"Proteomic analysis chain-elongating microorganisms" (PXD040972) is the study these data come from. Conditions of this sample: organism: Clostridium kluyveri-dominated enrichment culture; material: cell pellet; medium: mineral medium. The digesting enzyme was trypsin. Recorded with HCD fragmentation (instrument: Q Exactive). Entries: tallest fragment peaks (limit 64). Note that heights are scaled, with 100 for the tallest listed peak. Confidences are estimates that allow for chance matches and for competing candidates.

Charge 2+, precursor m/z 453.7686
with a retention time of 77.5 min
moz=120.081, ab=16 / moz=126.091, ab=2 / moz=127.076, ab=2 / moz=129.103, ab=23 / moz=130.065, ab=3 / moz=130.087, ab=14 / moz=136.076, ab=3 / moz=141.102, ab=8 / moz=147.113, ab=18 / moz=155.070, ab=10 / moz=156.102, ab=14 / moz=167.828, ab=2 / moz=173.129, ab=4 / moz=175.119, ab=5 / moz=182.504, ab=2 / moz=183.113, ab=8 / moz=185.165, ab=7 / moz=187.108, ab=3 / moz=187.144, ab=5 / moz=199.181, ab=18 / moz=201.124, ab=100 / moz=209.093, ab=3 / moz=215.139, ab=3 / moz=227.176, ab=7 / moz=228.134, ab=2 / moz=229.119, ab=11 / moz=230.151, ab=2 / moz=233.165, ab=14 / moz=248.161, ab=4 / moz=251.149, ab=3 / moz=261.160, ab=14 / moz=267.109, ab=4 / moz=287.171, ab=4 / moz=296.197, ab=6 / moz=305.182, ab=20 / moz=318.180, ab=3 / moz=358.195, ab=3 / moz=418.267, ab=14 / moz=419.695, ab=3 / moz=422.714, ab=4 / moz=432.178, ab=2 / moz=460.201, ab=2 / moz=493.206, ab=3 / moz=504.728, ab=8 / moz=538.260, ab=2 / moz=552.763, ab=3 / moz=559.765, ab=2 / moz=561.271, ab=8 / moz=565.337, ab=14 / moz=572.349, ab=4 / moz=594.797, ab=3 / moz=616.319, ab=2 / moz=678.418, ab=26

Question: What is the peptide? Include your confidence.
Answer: DILFIGTK - 99%

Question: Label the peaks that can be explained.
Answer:
m/z 120.08: F immonium
m/z 129.10: y1-H2O
m/z 130.09: y1-NH3
m/z 147.11: y1
m/z 199.18: int. IL-CO
m/z 201.12: a2
m/z 227.18: int. IL
m/z 229.12: b2
m/z 230.15: y2-H2O
m/z 233.17: int. LF-CO
m/z 248.16: y2
m/z 261.16: int. LF
m/z 287.17: y3-H2O
m/z 305.18: y3
m/z 318.18: int. FIG
m/z 418.27: y4
m/z 565.34: y5
m/z 678.42: y6